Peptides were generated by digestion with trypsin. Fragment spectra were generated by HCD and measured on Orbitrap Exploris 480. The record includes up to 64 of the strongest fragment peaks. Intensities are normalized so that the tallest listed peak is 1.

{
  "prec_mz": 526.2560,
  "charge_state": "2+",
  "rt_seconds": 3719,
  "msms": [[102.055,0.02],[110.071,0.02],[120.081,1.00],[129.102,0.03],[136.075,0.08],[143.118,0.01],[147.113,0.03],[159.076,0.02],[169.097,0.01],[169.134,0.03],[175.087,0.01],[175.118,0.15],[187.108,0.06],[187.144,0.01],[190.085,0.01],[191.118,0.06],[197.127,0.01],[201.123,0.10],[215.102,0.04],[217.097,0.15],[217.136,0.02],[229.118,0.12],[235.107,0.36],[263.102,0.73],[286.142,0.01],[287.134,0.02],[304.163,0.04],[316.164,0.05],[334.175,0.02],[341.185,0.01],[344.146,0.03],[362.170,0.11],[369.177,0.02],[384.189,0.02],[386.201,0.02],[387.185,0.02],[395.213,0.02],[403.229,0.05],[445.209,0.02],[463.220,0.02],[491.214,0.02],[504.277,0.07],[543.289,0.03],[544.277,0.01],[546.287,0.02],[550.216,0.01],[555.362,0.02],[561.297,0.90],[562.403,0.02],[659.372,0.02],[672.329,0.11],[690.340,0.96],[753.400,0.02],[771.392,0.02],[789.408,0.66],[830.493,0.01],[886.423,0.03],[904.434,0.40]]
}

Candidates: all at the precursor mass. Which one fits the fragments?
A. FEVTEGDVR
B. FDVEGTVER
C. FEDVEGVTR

B fits best. b and y ions that find a matching peak: 2 for A, 11 for B and 4 for C.

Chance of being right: 99%
Labelled peaks: 102.055 -> immonium E; 120.081 -> immonium F; 159.076 -> int. GT; 175.118 -> y1; 187.108 -> int. DV-CO; 201.123 -> int. TV; 215.102 -> int. DV; 229.118 -> int. VE; 235.107 -> a2; 263.102 -> b2; 287.134 -> y2-NH3; 304.163 -> y2; 334.175 -> a3; 344.146 -> int. DVE; 362.170 -> b3; 386.201 -> y3-NH3; 387.185 -> int. VEGT; 403.229 -> y3; 463.220 -> a4; 491.214 -> b4; 504.277 -> y4; 543.289 -> y5-H2O; 544.277 -> y5-NH3; 561.297 -> y5; 672.329 -> y6-H2O; 690.340 -> y6; 771.392 -> y7-H2O; 789.408 -> y7; 886.423 -> y8-H2O; 904.434 -> y8